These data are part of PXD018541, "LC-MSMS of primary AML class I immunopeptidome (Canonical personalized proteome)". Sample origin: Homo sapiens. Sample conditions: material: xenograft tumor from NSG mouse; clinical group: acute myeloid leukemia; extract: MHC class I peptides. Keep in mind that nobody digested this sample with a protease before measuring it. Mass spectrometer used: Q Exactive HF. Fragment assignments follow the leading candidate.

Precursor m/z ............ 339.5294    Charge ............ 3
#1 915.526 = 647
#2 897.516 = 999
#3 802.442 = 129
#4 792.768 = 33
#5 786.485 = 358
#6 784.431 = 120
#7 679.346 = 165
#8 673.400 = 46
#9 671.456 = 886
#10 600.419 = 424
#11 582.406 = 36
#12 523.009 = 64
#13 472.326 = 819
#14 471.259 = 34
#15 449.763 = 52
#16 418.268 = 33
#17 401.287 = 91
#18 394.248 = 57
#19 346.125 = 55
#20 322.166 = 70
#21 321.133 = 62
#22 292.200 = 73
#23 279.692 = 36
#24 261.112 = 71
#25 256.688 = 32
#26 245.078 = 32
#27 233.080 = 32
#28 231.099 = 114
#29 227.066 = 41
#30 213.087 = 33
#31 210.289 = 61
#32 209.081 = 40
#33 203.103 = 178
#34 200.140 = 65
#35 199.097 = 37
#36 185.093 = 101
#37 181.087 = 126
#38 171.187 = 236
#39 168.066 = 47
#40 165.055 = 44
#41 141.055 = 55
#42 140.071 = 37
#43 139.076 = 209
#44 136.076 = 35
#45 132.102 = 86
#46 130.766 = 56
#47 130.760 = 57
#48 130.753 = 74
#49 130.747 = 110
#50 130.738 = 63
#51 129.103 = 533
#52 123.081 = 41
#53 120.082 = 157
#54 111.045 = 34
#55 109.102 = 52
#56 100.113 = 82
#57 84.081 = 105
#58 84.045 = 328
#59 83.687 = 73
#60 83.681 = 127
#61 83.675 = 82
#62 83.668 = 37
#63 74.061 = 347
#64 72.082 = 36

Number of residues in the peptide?
9 residues.

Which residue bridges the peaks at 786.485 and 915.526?
Difference 129.041, in line with glutamate (E) (residue mass 129.043).

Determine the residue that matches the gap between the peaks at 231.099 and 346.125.
The match is aspartate (D): gap 115.026, residue mass 115.027.

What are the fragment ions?
| m/z | ion |
|---|---|
| 132.102 | y1 |
| 401.287 | y3 |
| 472.326 | y4 |
| 600.419 | y5 |
| 671.456 | y6 |
| 786.485 | y7 |
| 915.526 | y8 |
| 231.099 | b2 |
| 346.125 | b3 |
| 292.200 | y5-17^2 |
| 897.516 | y8-18 |
| 213.087 | b2-18 |
| 74.061 | a1 |
| 203.103 | a2 |
| 200.140 | internal AK |
| 227.066 | internal ED-18 |
| 245.078 | internal ED |
| 84.045 | immonium E-18 |
| 84.081 | immonium K-17 |

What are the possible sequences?
1) TEDAKARLL, probability 0.98

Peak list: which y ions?
y1, y3, y4, y5, y6, y7 and y8.

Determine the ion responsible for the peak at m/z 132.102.
m/z 132.102 is identified as y1, representing the last residue (L), charge 1+.